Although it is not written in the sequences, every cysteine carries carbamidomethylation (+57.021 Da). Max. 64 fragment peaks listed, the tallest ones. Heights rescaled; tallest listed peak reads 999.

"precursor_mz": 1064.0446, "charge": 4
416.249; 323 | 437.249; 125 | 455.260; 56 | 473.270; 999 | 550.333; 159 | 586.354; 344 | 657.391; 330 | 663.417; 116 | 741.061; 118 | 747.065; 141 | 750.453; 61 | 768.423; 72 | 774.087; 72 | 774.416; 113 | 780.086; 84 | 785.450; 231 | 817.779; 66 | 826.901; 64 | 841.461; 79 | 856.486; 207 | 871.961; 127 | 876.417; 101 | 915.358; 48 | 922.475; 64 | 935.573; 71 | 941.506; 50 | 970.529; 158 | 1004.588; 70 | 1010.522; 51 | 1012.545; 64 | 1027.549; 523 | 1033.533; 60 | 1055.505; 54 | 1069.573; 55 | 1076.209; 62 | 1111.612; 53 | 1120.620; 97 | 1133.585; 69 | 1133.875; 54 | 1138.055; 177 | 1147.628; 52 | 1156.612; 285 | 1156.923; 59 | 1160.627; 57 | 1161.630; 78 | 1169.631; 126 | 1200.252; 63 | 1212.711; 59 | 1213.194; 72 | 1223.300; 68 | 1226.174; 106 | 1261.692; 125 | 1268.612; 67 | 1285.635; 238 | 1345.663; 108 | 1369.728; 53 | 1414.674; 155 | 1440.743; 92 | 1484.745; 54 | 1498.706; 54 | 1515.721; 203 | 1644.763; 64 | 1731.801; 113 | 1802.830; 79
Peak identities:
- y4, 416.249
- y5 +G, 473.270
- y6 +L, 586.354
- y7 +A, 657.391
- y8 +Q, 785.450
- y9 +A, 856.486
- y10 +N, 970.529
- y11 +G, 1027.549
- y13 +EE, 1285.635
- y14 +E, 1414.674
- y15 +T, 1515.721
- y16 +E, 1644.763
- y17 +S, 1731.801
- y18 +A, 1802.830
- b4, 437.249
- b5 +L, 550.333
- b6 +L, 663.417
- b7 +S, 750.453
- b9 +GK, 935.573
- b16^2, 871.961
- b19^2 +PLA, 1012.545
- b20^2 +N, 1069.573
- b21^3 +T, 747.065
- b22^2 +V, 1169.631
- b22^3, 780.086
- b23^2 +L, 1226.174
- b23^3, 817.779
- b24^2 +A, 1261.692
- b24^3, 841.461
- b26^2 +SE, 1369.728
- b30^3, 1076.209
- b33^3 +GNA, 1156.923
- y5-18, 455.260
- y8-17, 768.423
- y11-17, 1010.522
- y13-17, 1268.612
- y15-17, 1498.706
- b10-98, 1004.588
- b22-18^2, 1160.627
- b24-98^2, 1212.711
- b24-98^2 isotope, 1213.194
Suggested sequence: TVVHLLSGKS(ph)PKKSAEPLANTVLASETEEEGNAQALGPTAK (leaning, 75%) / TVVHLLSGKSPKKS(ph)AEPLANTVLASETEEEGNAQALGPTAK (doubtful, 20%)
Precursor neutral mass: 4252.149 Da

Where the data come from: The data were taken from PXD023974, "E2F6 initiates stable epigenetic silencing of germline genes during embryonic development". This one is from Mus musculus. Sample conditions: strain: E14TG2a embryonic stem cells; material: nuclear extract; genotype: 3xHA-E2F6 expressing; treatment: anti-HA immunoprecipitation. Instrument = Q Exactive Plus.